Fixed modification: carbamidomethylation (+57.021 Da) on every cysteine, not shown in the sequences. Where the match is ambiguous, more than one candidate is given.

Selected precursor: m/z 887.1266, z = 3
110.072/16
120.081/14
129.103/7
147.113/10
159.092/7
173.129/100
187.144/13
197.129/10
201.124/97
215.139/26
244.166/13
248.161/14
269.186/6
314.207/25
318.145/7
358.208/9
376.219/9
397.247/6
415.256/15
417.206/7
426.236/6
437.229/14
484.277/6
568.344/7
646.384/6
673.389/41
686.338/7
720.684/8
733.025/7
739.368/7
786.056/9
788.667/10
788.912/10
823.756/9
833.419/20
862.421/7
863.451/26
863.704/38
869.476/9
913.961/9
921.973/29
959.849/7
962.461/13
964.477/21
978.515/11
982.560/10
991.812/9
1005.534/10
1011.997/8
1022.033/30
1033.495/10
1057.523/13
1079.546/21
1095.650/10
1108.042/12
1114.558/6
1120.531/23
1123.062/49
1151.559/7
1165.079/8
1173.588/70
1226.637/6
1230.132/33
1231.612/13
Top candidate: SIITSDSLAPRVDAISAECPSLQTK
Match confidence: confident
Runners-up: none in contention
Chemical formula: C112H191N31O41S | Theoretical neutral mass: 2658.3534 Da | Matched intensity: 66% | Protein's organism: Homo sapiens
Labelled peaks: y1-H2O at 129.103, y1 at 147.113, a2 at 173.129, internal IT-CO at 187.144, internal IT-H2O at 197.129, b2 at 201.124, internal IT at 215.139, y2 at 248.161, b3 at 314.207, y3-H2O at 358.208, y3 at 376.219, b4-H2O at 397.247, b4 at 415.256, internal PSLQ at 426.236, b5-H2O at 484.277, y6 at 673.389, b7-H2O at 686.338, y7 at 833.419, y17^2 at 921.973, y8 at 962.461, y18^2 at 978.515, y19^2 at 1022.033, y9 at 1033.495, y20^2 at 1079.546, y10 at 1120.531, y21^2 at 1123.062, y22-NH3^2 at 1165.079, y22^2 at 1173.588, y23^2 at 1230.132

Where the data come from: Sample organism: Homo sapiens. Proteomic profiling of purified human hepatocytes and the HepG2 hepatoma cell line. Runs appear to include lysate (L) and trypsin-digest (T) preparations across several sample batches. Sample conditions: method: Q Exactive, LC-MS/MS. Digested with trypsin. Fragmented using HCD.